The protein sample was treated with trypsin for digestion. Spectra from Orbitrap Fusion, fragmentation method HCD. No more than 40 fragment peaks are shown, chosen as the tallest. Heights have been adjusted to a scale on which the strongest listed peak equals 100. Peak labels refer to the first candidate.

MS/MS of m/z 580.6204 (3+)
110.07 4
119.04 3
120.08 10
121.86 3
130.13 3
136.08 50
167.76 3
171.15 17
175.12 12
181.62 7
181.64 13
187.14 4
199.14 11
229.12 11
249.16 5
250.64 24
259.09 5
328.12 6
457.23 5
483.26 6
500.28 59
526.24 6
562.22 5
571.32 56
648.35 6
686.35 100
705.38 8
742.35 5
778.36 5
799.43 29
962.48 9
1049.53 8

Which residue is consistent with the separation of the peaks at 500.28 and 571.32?
Here the gap is 71.04, a match for alanine (A) with its residue mass of 71.04.

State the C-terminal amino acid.
Arginine, i.e. R.

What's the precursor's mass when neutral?
1738.839 Da, found by subtracting 1.00728 from the m/z and multiplying the difference by 3.

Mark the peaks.
175.12 = y1; 500.28 = y4; 250.64 = y4²⁺; 571.32 = y5; 686.35 = y6; 799.43 = y7; 1049.53 = y9; 199.14 = b2; 457.23 = b4; 778.36 = b7; 483.26 = y4-NH3; 171.15 = a2; 229.12 = int. VE; 259.09 = int. EE; 120.08 = imm. F; 136.08 = imm. Y

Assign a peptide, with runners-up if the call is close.
VVEESFSYLDAPVER
Assignment confidence: 0.99
Other candidates: none close

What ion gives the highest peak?
The peak at m/z 686.35 belongs to y6, i.e. the last 6 residues (DAPVER), charge 1+.